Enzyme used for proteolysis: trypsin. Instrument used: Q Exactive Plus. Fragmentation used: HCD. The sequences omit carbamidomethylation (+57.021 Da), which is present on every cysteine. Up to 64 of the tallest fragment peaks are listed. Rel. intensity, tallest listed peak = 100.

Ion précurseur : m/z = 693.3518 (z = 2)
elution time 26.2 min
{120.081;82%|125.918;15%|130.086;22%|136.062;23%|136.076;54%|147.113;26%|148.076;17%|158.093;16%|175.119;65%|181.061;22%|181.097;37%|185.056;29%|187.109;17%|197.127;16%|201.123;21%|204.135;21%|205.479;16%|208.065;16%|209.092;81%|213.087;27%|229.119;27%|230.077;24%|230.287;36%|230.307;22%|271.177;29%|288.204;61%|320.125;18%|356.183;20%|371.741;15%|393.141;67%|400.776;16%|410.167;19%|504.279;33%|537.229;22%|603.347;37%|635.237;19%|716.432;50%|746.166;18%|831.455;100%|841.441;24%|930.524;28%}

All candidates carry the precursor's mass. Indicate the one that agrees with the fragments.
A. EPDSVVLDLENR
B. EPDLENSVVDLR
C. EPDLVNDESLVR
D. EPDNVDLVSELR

Answer: D
Ion types: b and y; matched: 1 for A, 2 for B, 2 for C and 7 for D.

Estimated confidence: 0.99
Peak annotations: y1-NH3 (158.093), y1 (175.119), b2-H2O (209.092), y2-NH3 (271.177), y2 (288.204), y4 (504.279), b5-H2O (537.229), y5 (603.347), y6 (716.432), y7 (831.455), y8 (930.524)